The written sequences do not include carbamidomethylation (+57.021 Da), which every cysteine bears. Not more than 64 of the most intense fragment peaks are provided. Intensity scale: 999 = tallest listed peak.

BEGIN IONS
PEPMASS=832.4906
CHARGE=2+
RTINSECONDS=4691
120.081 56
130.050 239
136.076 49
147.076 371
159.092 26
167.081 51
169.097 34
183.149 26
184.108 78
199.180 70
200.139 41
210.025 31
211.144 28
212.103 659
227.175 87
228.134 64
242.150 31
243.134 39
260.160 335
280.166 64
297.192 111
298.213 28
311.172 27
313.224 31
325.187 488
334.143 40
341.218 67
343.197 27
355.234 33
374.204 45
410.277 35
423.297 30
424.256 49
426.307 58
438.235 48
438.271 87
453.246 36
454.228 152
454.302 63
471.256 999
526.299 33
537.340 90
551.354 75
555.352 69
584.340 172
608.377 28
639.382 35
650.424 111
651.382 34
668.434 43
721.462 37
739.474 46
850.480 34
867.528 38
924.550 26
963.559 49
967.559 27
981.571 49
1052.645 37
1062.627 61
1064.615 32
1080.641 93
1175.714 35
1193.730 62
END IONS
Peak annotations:
130.050	y1-NH3
147.076	y1
183.149	int LP-CO
184.108	int PN-CO
199.180	a2
200.139	int NI-CO
211.144	int LP
212.103	int PN
227.175	b2
228.134	int NI
242.150	y2-H2O
243.134	y2-NH3
260.160	y2
298.213	b3
325.187	int LPN
341.218	int LAGV
355.234	b4
374.204	y3
424.256	int VLPN
426.307	a5
438.271	int LPNI
453.246	y4-H2O
454.228	y4-NH3
454.302	b5
471.256	y4
537.340	b6-H2O
555.352	b6
584.340	y5
650.424	b7-H2O
668.434	b7
721.462	b8-H2O
739.474	b8
867.528	b9
924.550	b10
963.559	b11-H2O
981.571	b11
1052.645	a12
1062.627	b12-H2O
1080.641	b12
1175.714	b13-H2O
1193.730	b13
Interpretation: LLAGVTIAQGGVLPNIQ (prob. 0.99)
Modified residues: none
Monoisotopic mass: 1662.9669 Da
Precursor mass error: -0.1 ppm
Explained intensity: 84%
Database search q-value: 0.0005
Precursor neutral mass: 1662.967 Da
Specificity: one end was not made by the enzyme

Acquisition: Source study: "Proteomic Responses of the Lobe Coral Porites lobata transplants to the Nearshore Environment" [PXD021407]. The sample derives from Porites lobata. The sample: material: coral fragment; extract: host S9 post-mitochondrial protein fraction, tryptic digest. Enzyme: trypsin. Peptides were fragmented with HCD and the spectra were recorded on Q Exactive.